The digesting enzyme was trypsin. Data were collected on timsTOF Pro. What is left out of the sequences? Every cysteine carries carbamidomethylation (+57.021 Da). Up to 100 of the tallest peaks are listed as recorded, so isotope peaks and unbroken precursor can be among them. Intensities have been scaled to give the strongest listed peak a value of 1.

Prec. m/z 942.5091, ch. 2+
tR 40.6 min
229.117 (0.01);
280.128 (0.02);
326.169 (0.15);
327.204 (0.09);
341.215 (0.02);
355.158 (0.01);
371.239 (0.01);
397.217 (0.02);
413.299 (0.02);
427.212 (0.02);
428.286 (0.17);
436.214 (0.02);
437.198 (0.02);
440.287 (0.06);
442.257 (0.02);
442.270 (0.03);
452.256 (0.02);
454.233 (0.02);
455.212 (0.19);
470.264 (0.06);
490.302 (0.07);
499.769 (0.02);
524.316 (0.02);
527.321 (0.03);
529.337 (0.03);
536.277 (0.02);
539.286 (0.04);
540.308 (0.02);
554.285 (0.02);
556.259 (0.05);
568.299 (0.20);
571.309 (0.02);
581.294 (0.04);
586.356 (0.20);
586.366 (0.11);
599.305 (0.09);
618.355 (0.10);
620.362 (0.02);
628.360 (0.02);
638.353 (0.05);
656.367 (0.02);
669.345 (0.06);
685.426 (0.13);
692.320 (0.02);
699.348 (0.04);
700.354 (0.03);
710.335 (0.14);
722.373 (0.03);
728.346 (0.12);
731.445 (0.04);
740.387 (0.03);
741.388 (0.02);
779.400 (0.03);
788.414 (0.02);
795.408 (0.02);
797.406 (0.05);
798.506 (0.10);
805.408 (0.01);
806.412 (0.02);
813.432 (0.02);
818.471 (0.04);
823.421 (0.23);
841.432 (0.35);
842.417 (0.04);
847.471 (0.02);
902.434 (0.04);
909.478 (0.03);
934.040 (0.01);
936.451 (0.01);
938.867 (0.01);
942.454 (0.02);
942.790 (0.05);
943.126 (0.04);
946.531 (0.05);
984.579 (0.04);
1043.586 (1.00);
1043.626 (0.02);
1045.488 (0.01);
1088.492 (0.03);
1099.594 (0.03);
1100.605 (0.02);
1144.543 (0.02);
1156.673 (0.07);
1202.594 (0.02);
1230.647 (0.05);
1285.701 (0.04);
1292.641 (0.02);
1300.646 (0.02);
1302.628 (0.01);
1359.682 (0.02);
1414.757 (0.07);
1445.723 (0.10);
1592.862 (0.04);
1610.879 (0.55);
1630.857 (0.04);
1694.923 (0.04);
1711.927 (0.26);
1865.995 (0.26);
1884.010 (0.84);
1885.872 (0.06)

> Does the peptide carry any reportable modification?
No, nothing to report.

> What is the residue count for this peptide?
The peptide has 17 residues.

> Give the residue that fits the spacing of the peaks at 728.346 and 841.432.
The separation is 113.086, consistent with leucine or isoleucine (L/I) at residue mass 113.084.

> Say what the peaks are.
y4 at 490.302; y5 +Q at 618.355; y6 +I at 731.445; y7 +S at 818.471; y8 +Q at 946.531; y9 +P at 1043.586; y10 +I at 1156.673; y11 +E at 1285.701; y12 +E at 1414.757; y14 +PV at 1610.879; y15 +T at 1711.927; b5 at 470.264; b6 +E at 599.305; b7 +E at 728.346; b8 +I at 841.432; y3-18 at 371.239; y14-18 at 1592.862; y15-17 at 1694.923; y15-18(2+) at 847.471; b5-18 at 452.256; b6-18 at 581.294; b7-18 at 710.335; b8-18 at 823.421; a5 at 442.270; a6 at 571.309; a7 at 700.354; a8 at 813.432; parent at 1884.010; int(VE) at 229.117; int(PVE) at 326.169; int(PVEE) at 455.212; int(PVEEI) at 568.299

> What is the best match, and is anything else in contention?
TATPVEEIPQSIQTLTR
Conf.: near certain, 99%
Apparently also in the isolation window: GVVALSEMDGEIVGTPAIK (2+, m/z 943.50): b4 at 327.204; y4 at 428.286; b5 at 440.287; b6 at 527.321; y5 at 529.337; y6 at 586.356; b7 at 656.367; y7 at 685.426; y8 at 798.506; b9 at 902.434; y10 at 984.579; b11 at 1088.492; y11 at 1099.594; y12 at 1230.647; b13 at 1300.646; y13 at 1359.682